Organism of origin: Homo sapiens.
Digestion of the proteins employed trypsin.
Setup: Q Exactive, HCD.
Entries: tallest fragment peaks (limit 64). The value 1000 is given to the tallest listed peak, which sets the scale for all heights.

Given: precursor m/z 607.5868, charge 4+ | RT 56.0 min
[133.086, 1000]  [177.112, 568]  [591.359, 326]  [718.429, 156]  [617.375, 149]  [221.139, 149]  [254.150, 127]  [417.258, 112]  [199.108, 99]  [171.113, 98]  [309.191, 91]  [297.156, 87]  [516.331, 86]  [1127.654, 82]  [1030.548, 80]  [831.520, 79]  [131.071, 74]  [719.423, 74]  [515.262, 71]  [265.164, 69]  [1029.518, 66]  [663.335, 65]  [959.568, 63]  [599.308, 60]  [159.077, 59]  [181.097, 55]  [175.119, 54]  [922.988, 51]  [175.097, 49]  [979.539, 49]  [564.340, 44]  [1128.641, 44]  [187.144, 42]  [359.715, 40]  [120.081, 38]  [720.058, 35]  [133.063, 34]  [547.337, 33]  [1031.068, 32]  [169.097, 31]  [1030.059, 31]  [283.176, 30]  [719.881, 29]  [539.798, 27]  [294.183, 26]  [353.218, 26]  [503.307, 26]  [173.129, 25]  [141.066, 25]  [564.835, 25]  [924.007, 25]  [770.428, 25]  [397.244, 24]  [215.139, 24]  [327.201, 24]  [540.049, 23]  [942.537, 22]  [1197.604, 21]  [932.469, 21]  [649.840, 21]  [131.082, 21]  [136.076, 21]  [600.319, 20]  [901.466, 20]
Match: ASLPTLGFTHFQPAQLTTVGK[Carbamidomethyl]R
How sure: leaning, 75%
Competing matches: other - doubtful, 25%
Assigned peaks:
  175.119 y1
  417.258 y3
  516.331 y4
  617.375 y5
  309.191 y5++
  718.429 y6
  359.715 y6++
  959.568 y8
  1127.654 y10
  564.340 y10++
  770.428 y13++
  922.988 y16++
  979.539 y17++
  1030.059 y18++
  539.798 y19++++
  159.077 b2
  942.537 y8-NH3
  141.066 b2-H2O
  254.150 b3-H2O
  131.082 a2
  297.156 int QPA
  120.081 imm(F)
  540.049 y19++++ iso1